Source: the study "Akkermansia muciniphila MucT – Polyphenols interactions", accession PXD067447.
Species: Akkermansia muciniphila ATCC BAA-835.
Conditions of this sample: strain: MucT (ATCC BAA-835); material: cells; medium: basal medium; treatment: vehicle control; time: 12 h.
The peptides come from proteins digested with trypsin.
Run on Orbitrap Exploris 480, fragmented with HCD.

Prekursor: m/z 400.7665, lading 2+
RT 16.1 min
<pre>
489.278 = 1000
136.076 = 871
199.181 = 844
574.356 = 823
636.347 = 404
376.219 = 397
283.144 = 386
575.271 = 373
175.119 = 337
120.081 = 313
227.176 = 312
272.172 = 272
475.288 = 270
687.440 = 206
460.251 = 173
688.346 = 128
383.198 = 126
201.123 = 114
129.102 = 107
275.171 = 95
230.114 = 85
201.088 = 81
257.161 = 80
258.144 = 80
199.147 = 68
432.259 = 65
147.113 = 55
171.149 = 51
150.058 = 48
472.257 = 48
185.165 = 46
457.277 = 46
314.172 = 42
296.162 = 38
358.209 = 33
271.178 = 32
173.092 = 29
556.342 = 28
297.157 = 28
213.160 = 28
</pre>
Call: LLVVTQK [99%]
PTMs: none
Chemical formula: C37H69N9O10
Calculated mass: 799.5167 Da
Precursor error: +2.1 ppm
Explained intensity: 39%
Cleavages seen: 6 of 6
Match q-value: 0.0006
Protein: TPR repeat-containing protein (Amuc_1776, B2UMN8)
Position in protein: 745-751
Protein's organism: Akkermansia muciniphila
Neutral mass: 799.518 Da
Peak identities: 129.102: y1-H2O, 147.113: y1, 199.181: a2, 227.176: b2, 257.161: y2-H2O, 258.144: y2-NH3, 275.171: y2, 358.209: y3-H2O, 376.219: y3, 457.277: y4-H2O, 475.288: y4, 556.342: y5-H2O, 574.356: y5, 687.440: y6